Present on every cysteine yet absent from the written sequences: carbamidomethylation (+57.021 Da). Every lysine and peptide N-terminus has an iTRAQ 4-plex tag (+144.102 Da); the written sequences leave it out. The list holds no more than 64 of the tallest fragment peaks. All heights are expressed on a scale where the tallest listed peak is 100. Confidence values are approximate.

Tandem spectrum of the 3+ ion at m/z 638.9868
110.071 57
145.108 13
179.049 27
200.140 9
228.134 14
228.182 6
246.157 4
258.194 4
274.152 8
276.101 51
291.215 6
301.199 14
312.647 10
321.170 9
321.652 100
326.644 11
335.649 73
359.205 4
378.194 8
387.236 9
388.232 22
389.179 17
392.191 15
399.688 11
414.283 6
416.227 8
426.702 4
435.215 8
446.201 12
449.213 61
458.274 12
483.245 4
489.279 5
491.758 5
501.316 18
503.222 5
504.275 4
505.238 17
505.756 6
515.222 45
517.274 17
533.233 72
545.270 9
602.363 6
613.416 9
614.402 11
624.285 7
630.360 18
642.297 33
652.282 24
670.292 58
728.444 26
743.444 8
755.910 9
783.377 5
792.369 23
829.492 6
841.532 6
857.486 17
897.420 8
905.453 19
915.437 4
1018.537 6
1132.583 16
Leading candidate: EDGSHINIIKDEPC (secure, 99%)
Precursor mass error: -0.6 ppm
Cleavages seen: 12 of 13
Neutral mass: 1913.939 Da
Fragment annotation:
- y1, 179.049
- y2, 276.101
- y5, 792.369
- y6, 905.453
- y7, 1018.537
- y8, 1132.583
- b1, 274.152
- b2, 389.179
- b3, 446.201
- b4, 533.233
- b5, 670.292
- b5++, 335.649
- b6, 783.377
- b6++, 392.191
- b7, 897.420
- b7++, 449.213
- b8++, 505.756
- b11++, 755.910
- b4-H2O, 515.222
- b5-H2O, 652.282
- b5-H2O++, 326.644
- a1, 246.157
- a4, 505.238
- a5, 642.297
- IN-CO internal, 200.140
- IN internal, 228.134
- KD internal, 388.232
- IKD internal, 501.316
- KDE internal, 517.274
- NIIK internal, 613.416
- IIKD internal, 614.402
- IKDE internal, 630.360
- imm. H, 110.071
- tag ion, 145.108

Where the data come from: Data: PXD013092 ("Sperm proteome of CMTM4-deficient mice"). Taxonomy: Mus musculus. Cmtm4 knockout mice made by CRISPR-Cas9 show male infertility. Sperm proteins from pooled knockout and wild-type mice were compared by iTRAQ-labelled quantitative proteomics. Sample details: material: sperm; itraq mix: Cmtm4 knockout and wild type. The proteins had been digested by trypsin. Acquisition instrument: Q Exactive.